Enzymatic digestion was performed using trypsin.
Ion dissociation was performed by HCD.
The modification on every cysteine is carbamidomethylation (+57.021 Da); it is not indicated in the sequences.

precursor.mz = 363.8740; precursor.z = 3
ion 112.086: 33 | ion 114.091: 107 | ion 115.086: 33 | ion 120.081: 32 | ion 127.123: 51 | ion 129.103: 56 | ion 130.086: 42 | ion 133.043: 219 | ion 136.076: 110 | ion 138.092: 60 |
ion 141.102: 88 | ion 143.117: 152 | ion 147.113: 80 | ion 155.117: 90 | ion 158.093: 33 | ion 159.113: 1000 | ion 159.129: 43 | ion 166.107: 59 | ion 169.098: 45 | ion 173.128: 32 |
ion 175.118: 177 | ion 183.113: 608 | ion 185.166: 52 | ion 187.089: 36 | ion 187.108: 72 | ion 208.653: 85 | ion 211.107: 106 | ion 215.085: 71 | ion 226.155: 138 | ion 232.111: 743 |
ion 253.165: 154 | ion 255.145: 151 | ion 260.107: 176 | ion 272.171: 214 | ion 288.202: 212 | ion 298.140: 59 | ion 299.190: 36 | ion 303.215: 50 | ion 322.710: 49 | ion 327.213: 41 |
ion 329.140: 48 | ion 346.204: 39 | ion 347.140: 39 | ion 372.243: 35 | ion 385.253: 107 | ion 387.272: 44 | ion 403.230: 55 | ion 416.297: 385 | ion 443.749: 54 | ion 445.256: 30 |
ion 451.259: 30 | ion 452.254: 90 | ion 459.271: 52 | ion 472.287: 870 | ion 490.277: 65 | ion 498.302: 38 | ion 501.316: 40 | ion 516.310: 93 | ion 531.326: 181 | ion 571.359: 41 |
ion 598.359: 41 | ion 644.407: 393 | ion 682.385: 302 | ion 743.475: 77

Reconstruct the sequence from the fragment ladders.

The neutral mass calculated from the precursor m/z 363.8740 and charge 3+ is 1088.600 Da.

With water plus a proton (19.018) as the starting point, the y ladder from the C-terminus reads:
y1 147.113: +128.095 = K
y2 303.215: +156.102 = R
y3 416.297: +113.082 = L/I
y4 531.326: +115.029 = D
y5 644.407: +113.081 = L/I
y6 743.475: +99.068 = V
Delta (MH+ - last y): 346.13 = residues left unassigned

b ions read from the N-terminal end; the starting point is a proton (1.007):
b2 187.108: +186.101 = tentatively S + V, order unknown
b3 347.140: +160.032 = C(+57.02)

From these steps alone: [186.101 Da]CVLDLRK. L stands for leucine or isoleucine, which have the same mass.

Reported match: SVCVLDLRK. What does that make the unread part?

The gap of 186.101 is SV, calculated 186.100.
Calculated mass 1088.601 Da; observed 1088.600 Da.

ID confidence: secure
Assignments:
imm R-NH3: 112.086
y1-H2O: 129.103
y1-NH3: 130.086
imm C(cam): 133.043
y1: 147.113
a2: 159.113
b2-H2O: 169.098
b2: 187.108
y3^2: 208.653
y2: 303.215
y5^2: 322.710
b3: 347.140
y6^2: 372.243
y3: 416.297
y7-NH3^2: 443.749
y7^2: 452.254
LDLR internal: 498.302
y4: 531.326
y5: 644.407
y6: 743.475